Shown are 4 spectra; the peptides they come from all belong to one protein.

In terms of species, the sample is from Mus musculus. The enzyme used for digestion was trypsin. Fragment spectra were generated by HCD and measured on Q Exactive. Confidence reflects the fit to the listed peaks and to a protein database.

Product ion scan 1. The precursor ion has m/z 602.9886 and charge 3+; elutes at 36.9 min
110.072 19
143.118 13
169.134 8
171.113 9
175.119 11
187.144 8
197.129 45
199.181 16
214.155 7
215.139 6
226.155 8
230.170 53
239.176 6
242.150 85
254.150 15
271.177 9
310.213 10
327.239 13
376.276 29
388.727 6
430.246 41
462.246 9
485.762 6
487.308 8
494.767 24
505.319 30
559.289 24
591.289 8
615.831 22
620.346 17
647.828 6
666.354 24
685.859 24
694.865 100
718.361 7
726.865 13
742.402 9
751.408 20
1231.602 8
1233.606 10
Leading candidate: AGLLGTLEEM[Oxidation]RDEK[TMT6plex]
Confidence: 0.99
Identified fragments: 376.276 (y1+), 505.319 (y2+), 620.346 (y3+), 388.727 (y4++), 462.246 (y5++), 591.289 (y7++), 647.828 (y8++), 726.865 (y10++), 242.150 (b3+), 487.308 (y2-H2O+), 430.246 (y5-CH4SO++), 559.289 (y7-CH4SO++), 615.831 (y8-CH4SO++), 694.865 (y10-CH4SO++), 214.155 (a3+), 230.170 (tag ion)

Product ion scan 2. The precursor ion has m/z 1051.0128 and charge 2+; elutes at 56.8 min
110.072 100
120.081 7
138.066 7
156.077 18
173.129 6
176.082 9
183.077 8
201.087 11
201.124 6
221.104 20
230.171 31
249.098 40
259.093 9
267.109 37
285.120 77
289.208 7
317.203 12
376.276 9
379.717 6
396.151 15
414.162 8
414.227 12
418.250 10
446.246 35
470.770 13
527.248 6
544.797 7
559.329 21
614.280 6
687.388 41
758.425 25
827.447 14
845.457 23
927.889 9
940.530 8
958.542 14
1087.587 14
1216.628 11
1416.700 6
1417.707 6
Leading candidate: [TMT6plex]-SELQASLEEAEASLEHE
Confidence: 0.99
Identified fragments: 285.120 (y2+), 414.162 (y3+), 527.248 (y4+), 614.280 (y5+), 317.203 (b1+), 446.246 (b2+), 559.329 (b3+), 687.388 (b4+), 758.425 (b5+), 845.457 (b6+), 958.542 (b7+), 1087.587 (b8+), 1216.628 (b9+), 1416.700 (b11+), 267.109 (y2-H2O+), 396.151 (y3-H2O+), 827.447 (b6-H2O+), 940.530 (b7-H2O+), 289.208 (a1+), 418.250 (a2+), 173.129 (internal-SL-CO), 183.077 (internal-EA-H2O), 201.087 (internal-EA), 201.124 (internal-SL), 259.093 (internal-EE), 110.072 (H immonium), 230.171 (tag ion), 1417.707 (b11+ iso1)

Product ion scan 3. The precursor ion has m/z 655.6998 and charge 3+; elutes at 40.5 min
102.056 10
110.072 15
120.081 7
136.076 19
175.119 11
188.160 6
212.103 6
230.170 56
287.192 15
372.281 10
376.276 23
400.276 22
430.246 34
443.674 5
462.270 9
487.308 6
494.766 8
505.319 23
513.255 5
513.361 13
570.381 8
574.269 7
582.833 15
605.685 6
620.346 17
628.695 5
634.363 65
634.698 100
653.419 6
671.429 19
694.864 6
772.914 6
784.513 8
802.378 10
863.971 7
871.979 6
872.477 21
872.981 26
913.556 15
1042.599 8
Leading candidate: [TMT6plex]-GLLGTLEEM[Oxidation]RDEK[TMT6plex]
Confidence: 0.99
Identified fragments: 376.276 (y1+), 505.319 (y2+), 620.346 (y3+), 287.192 (b1+), 400.276 (b2+), 513.361 (b3+), 570.381 (b4+), 671.429 (b5+), 784.513 (b6+), 913.556 (b7+), 1042.599 (b8+), 487.308 (y2-H2O+), 653.419 (b5-H2O+), 372.281 (a2+), 634.363 (p-CH4SO+++), 102.056 (E immonium), 230.170 (tag ion), 634.698 (p-CH4SO+++ iso1)

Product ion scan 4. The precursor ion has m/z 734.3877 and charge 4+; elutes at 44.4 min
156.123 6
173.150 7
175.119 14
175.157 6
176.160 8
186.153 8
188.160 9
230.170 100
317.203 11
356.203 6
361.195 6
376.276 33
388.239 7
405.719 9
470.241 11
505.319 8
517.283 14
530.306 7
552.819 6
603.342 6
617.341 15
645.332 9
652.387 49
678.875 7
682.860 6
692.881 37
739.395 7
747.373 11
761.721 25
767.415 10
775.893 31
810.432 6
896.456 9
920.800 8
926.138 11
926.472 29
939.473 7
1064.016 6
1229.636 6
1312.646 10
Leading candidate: [TMT6plex]-SAETEK[TMT6plex]EMAN[Deamidated]MK[TMT6plex]EDFEK[TMT6plex]
Confidence: 0.98
Identified fragments: 376.276 (y1+), 505.319 (y2+), 652.387 (y3+), 767.415 (y4+), 896.456 (y5+), 692.881 (y7++), 317.203 (b1+), 388.239 (b2+), 517.283 (b3+), 747.373 (b5+), 552.819 (b6++), 617.341 (b7++), 682.860 (b8++), 775.893 (b10++), 761.721 (b14+++), 230.170 (tag ion)

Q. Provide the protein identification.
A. Myosin-4 (Myh4, Q5SX39).